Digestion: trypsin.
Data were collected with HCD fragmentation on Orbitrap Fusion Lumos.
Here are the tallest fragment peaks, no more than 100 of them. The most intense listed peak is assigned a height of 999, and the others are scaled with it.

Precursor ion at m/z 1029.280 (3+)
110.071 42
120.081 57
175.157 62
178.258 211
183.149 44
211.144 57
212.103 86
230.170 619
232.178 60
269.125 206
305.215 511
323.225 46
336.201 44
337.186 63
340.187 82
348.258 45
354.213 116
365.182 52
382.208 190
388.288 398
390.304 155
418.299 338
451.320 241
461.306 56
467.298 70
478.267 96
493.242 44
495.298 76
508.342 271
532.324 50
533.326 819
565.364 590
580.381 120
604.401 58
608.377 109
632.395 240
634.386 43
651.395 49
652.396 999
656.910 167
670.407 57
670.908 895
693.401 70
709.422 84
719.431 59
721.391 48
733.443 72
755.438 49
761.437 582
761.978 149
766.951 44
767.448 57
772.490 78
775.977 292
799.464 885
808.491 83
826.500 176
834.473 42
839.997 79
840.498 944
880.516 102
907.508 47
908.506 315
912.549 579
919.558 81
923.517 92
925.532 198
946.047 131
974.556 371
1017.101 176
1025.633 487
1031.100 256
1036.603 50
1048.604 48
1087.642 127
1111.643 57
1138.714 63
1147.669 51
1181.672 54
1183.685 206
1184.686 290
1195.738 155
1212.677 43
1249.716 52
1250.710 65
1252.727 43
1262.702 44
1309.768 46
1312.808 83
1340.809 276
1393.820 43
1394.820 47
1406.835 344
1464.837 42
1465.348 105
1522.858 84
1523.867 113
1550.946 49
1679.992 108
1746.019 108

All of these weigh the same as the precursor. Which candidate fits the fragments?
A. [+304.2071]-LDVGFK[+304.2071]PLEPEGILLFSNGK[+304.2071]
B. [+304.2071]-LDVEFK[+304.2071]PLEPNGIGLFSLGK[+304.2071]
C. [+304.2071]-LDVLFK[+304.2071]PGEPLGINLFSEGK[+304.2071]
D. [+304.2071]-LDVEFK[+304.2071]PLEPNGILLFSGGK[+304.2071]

(D)
Counting the matched b and y ions gives 8 for A, 23 for B, 5 for C and 27 for D.

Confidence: 99%
Annotation:
mz,ion
120.081,imm. F
183.149,int(PL-CO)
211.144,int(PL)
212.103,int(PN)
269.125,int(PNG)
305.215,whole tag
340.187,int(PLE)
382.208,int(PNGI)
390.304,a1+
418.299,b1+
451.320,y1+
508.342,y2+
533.326,b2+
565.364,y3+
580.381,int(FK[+304.2071])
604.401,a3+
608.377,int(PNGILL)
632.395,b3+
634.386,y4-H2O+
652.396,y4+
670.908,b6++
709.422,int(EFK[+304.2071])
719.431,b7++
733.443,a4+
761.437,b4+
772.490,int(K[+304.2071]PLE)
775.977,b8++
799.464,y5+
808.491,int(VEFK[+304.2071])
840.498,b9++
880.516,b10-NH3++
908.506,b5+
912.549,y6+
946.047,b11++
974.556,b12++
1025.633,y7+
1031.100,b13++
1087.642,b14++
1138.714,y8+
1195.738,y9+
1252.727,b17-NH3++
1312.808,a6+
1340.809,b6+
1406.835,y11+
1550.946,b8+
1679.992,b9+
1746.019,y14+